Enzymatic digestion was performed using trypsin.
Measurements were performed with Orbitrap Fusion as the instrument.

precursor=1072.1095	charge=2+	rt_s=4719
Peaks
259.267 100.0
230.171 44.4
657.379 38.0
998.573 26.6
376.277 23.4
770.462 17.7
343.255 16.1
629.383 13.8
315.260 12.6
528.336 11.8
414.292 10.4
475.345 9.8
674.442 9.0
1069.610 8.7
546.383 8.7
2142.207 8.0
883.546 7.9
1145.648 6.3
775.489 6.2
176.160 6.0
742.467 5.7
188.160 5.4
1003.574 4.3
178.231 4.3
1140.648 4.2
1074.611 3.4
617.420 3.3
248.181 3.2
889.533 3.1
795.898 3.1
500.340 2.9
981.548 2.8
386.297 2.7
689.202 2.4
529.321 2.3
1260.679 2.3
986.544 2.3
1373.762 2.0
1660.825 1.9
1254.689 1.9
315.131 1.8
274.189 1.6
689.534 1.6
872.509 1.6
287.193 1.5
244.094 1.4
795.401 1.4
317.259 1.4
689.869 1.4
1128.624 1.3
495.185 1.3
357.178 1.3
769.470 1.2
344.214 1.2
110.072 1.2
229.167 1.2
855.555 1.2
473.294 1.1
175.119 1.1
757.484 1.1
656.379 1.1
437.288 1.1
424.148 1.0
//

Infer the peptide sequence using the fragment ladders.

For precursor m/z 1072.1095 and charge 2+: neutral mass 2142.204 Da.

y series, read from the C-terminus, starting from water plus a proton (19.018):
y1 376.277: +357.259 = K(+229.16)
y2 475.345: +99.068 = V
y3 546.383: +71.038 = A
y4 617.420: +71.037 = A
y5 674.442: +57.022 = G
y6 775.489: +101.047 = T
y7 889.533: +114.044 = N
y8 1003.574: +114.041 = N
y9 1074.611: +71.037 = A
y10 1145.648: +71.037 = A
y11 1260.679: +115.031 = D
y12 1373.762: +113.083 = L/I
From the final y ion to the full peptide (MH+): 769.45 = a stretch of undetermined residues

Start at 1.007 (a proton) and follow the b series from the N-terminus:
b1 343.255: +342.248 = L/I with the terminal +229.16
b2 414.292: +71.037 = A
b3 528.336: +114.044 = N
b4 657.379: +129.043 = E
b5 770.462: +113.083 = L/I
b6 883.546: +113.084 = L/I
b7 998.573: +115.027 = D
b8 1069.610: +71.037 = A
b9 1140.648: +71.038 = A
b10 1254.689: +114.041 = N

Answer: the peptide is (tmt)-LANEILDAANNTGAAVK(tmt), with calculated mass 2142.205 Da. The masses do not tell L from I, so that choice is not read from the ladders.

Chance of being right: 0.99
Matched peaks: 230.171 (cleaved tag); 657.379 (b4+); 998.573 (b7+); 376.277 (y1+); 770.462 (b5+); 343.255 (b1+); 629.383 (a4+); 315.260 (a1+); 528.336 (b3+); 414.292 (b2+); 475.345 (y2+); 674.442 (y5+); 1069.610 (b8+); 546.383 (y3+); 883.546 (b6+); 1145.648 (y10+); 775.489 (y6+); 742.467 (a5+); 1003.574 (y8+); 1140.648 (b9+); 1074.611 (y9+); 617.420 (y4+); 889.533 (y7+); 500.340 (a3+); 981.548 (b7-NH3+); 386.297 (a2+); 1260.679 (y11+); 986.544 (y8-NH3+); 1373.762 (y12+); 1254.689 (b10+); 315.131 (int ANE); 872.509 (y7-NH3+); 244.094 (int NE); 1128.624 (y10-NH3+); 357.178 (int NEI); 855.555 (a6+); 757.484 (y6-H2O+)